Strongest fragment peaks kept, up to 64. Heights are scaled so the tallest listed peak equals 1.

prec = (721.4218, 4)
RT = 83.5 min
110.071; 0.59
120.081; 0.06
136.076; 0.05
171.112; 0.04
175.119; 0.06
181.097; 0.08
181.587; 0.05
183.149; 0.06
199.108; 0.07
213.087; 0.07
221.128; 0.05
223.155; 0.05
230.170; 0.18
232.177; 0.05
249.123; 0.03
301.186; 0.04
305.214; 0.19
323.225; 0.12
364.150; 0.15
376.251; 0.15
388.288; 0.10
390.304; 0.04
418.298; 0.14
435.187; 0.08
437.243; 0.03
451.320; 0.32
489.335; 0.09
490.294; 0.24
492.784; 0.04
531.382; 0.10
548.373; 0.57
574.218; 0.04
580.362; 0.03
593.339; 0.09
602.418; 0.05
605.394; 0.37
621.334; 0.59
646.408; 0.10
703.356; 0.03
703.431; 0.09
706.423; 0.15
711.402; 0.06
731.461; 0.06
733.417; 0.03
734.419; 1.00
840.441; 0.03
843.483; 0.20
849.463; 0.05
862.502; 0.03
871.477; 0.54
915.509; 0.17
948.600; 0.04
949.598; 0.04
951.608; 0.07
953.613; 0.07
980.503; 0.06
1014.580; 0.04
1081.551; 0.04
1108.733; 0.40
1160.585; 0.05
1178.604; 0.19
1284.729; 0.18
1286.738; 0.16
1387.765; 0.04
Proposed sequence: [TMTpro]-LLN[Deamidated]GPDVETGTSTAIPQK[TMTpro]K[TMTpro], good
Theoretical neutral mass: 2881.6582 Da
Intensity explained: 18%
Bonds covered: 8 of 18
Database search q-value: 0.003
Protein's organism: Mus musculus
Precursor neutral mass: 2881.658 Da
Peak annotations:
305.214	tag ion
390.304	a1
418.298	b1
451.320	y1
531.382	b2
646.408	b3
703.431	b4
915.509	b6
1014.580	b7
1108.733	y4

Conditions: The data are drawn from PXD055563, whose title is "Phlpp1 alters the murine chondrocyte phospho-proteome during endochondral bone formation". This sample is of Mus musculus origin. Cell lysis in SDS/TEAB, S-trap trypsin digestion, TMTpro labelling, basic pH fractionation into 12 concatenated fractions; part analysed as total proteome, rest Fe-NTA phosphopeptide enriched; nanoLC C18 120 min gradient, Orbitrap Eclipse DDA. Enzyme used for proteolysis: trypsin.